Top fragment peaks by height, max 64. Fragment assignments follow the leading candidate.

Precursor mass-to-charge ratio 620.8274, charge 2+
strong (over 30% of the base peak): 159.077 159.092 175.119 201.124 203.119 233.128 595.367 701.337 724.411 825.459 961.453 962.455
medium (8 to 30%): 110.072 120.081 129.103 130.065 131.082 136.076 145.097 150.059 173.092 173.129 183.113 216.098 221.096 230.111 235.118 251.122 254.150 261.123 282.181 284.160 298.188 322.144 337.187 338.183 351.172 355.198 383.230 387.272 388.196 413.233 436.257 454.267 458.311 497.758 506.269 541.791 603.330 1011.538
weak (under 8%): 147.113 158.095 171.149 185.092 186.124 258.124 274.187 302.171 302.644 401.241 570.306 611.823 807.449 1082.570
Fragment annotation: y1+ = 175.119, y2+ = 274.187, y3+ = 387.272, y4+ = 458.311, y5+ = 595.367, y5++ = 298.188, y6+ = 724.411, y7+ = 825.459, y7++ = 413.233, y8+ = 1011.538, y8++ = 506.269, y9+ = 1082.570, y9++ = 541.791, y10++ = 570.306, b2+ = 159.077, b3+ = 230.111, y1-NH3+ = 158.095, y7-H2O+ = 807.449, y8-NH3++ = 497.758, a2+ = 131.082, precursor-H2O++ = 611.823, AW internal = 258.124, imm(H) = 110.072, imm(W) = 159.092
Best hit: TGAWTEHALVR
Assignment confidence: secure
Runners-up: none
Modified residues: none | Chemical formula: C55H85N17O16 | Calculated monoisotopic mass: 1239.6360 Da | Precursor error: +3.4 ppm | Bond coverage: 10 of 10 | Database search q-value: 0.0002 | Order not shown by the fragments: none

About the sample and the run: Protein digestion was performed with trypsin. Note that the instrument was Q Exactive.